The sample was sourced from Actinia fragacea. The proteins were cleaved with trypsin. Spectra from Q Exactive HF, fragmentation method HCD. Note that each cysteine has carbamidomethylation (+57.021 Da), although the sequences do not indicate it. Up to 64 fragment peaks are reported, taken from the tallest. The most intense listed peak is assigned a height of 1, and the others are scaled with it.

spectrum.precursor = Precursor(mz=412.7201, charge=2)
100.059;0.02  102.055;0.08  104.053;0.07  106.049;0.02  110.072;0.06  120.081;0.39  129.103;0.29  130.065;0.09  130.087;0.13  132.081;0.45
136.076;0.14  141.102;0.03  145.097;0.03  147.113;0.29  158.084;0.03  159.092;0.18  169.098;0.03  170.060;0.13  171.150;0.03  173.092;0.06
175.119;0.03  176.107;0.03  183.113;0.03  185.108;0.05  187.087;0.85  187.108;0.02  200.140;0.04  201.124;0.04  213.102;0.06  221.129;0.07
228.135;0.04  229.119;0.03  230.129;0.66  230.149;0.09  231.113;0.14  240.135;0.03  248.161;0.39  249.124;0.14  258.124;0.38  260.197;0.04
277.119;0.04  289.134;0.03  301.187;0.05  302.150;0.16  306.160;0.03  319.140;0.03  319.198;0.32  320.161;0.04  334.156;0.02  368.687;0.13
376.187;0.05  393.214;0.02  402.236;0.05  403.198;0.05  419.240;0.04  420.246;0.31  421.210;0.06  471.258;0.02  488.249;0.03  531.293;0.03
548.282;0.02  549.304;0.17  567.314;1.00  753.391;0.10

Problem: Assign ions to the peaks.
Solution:
147.113  y(1) +K
248.161  y(2) +T
319.198  y(3) +A
420.246  y(4) +T
567.314  y(5) +F
753.391  y(6) +W
258.124  b(2) +AW
129.103  y(1)-H2O
130.087  y(1)-NH3
230.149  y(2)-H2O
301.187  y(3)-H2O
402.236  y(4)-H2O
549.304  y(5)-H2O
368.687  y(6)-NH3^2+
230.129  a(2)
145.097  int(TA-CO)
173.092  int(TA)
221.129  int(FT-CO)
231.113  int(FT-H2O)
249.124  int(FT)
302.150  int(FTA-H2O)
306.160  int(WF-CO)
320.161  int(FTA)
334.156  int(WF)
421.210  int(FTAT)
120.081  imm. F
159.092  imm. W

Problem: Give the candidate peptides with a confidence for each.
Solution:
#1 AWFTATK, near certain

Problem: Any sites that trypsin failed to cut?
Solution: None.

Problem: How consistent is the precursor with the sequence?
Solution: m/z calculated: 412.7187. Resulting error: +3.4 ppm.